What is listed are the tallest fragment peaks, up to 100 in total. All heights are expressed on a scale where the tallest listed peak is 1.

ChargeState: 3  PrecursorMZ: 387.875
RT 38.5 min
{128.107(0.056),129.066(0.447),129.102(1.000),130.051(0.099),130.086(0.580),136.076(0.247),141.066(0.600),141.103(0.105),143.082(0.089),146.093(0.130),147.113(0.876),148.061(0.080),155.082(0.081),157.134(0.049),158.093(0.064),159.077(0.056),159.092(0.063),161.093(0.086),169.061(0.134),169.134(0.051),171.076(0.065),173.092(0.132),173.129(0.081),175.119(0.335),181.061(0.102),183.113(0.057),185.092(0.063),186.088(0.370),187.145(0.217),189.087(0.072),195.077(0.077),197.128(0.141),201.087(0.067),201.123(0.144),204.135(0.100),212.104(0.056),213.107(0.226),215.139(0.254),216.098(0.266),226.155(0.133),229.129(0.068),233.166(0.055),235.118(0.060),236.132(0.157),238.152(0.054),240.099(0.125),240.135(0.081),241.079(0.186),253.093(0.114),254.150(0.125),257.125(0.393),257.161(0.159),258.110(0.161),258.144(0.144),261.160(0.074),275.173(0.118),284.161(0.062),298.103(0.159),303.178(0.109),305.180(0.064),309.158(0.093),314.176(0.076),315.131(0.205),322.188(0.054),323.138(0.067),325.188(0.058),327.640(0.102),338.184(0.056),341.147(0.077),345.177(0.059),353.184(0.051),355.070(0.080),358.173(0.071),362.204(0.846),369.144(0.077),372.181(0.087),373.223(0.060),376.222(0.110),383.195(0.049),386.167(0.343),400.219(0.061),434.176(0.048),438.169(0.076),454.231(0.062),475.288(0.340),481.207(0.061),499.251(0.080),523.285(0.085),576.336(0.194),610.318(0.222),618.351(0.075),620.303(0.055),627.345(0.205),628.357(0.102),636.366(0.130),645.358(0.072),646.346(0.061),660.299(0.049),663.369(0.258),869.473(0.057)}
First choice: AGQEISTISQK
Reliability: confident
Could also be: none
Calculated monoisotopic mass: 1160.6037 Da | Share of listed intensity explained: 44% | Cleavages seen: 9 of 10 | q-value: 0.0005
Matched peaks:
b2+	129.066
y1-H2O+	129.102
y1-NH3+	130.086
y1+	147.113
y3-NH3++	173.092
a3+	229.129
b3-NH3+	240.099
b3+	257.125
y2-H2O+	257.161
y2-NH3+	258.144
y2+	275.173
internal GQE	315.131
y3-NH3+	345.177
a4+	358.173
y3+	362.204
b4-NH3+	369.144
b4+	386.167
y4+	475.288
b5+	499.251
y5+	576.336
y6-H2O+	645.358
y6-NH3+	646.346
y6+	663.369

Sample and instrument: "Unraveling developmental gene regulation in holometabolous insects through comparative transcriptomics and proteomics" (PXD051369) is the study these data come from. The sample derives from Bombyx mori. Conditions of this sample: material: whole animal; time: egg, freshly laid (white); stage: egg. For digestion, trypsin was used. Instrument: Orbitrap Exploris 480 (fragmentation by HCD).